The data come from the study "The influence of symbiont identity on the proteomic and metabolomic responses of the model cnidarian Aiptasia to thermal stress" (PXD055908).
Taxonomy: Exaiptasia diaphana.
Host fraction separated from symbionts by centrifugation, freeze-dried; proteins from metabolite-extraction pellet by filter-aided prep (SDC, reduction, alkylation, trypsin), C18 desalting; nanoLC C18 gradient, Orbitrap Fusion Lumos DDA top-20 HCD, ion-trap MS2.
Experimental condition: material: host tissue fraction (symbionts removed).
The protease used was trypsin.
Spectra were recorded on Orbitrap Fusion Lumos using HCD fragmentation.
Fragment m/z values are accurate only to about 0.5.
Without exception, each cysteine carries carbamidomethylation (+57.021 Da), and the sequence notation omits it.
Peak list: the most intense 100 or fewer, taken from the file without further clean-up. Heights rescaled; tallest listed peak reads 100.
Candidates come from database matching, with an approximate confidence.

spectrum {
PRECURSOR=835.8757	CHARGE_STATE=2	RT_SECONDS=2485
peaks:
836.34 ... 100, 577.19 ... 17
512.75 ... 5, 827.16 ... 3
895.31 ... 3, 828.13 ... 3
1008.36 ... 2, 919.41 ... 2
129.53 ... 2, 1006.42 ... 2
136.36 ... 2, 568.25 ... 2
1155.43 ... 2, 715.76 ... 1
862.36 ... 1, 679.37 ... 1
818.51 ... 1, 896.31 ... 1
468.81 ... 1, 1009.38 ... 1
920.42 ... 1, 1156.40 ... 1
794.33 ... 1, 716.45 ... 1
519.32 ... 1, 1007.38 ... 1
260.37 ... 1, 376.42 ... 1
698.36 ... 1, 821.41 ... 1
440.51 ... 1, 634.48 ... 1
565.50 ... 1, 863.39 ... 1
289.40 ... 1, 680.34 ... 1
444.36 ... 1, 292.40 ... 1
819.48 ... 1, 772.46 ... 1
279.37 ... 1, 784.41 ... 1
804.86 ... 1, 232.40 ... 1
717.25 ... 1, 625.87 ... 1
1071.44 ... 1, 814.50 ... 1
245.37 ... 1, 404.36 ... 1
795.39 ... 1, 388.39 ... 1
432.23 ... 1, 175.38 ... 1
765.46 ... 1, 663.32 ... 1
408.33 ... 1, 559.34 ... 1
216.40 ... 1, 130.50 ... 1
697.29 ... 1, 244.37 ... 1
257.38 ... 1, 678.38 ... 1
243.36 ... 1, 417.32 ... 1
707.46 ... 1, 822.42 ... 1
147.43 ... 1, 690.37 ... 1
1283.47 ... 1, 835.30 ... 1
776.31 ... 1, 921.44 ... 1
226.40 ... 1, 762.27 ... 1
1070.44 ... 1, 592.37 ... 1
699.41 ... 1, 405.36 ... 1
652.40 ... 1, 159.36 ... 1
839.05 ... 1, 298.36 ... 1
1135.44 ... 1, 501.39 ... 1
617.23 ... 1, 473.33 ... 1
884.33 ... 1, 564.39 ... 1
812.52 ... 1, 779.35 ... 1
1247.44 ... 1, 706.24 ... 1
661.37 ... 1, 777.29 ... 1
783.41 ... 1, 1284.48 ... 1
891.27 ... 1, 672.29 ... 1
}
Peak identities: y7 = 679.37, y8 +D = 794.33, y9 +T = 895.31, y10 +I = 1008.36, y11 +F = 1155.43, y12 +Q = 1283.47, b5 = 663.32, y7 iso1 = 680.34, y8 iso1 = 795.39, y9 iso1 = 896.31, y10 iso1 = 1009.38, y11 iso1 = 1156.40, y12 iso1 = 1284.48
Top hit: VCQQFITDSTDSGGR
Estimated probability: 99%
PTMs: only the fixed ones; Elemental formula: C67H107N21O27S; Calculated monoisotopic mass: 1669.7366 Da; Error: +0.1 ppm; Matched intensity: 8%; Protein: Lamin (A0A913XHC1); Residues: 546-560; Measured neutral mass: 1669.737 Da; Residues whose order the peaks leave open: V1-Q3, S9-R15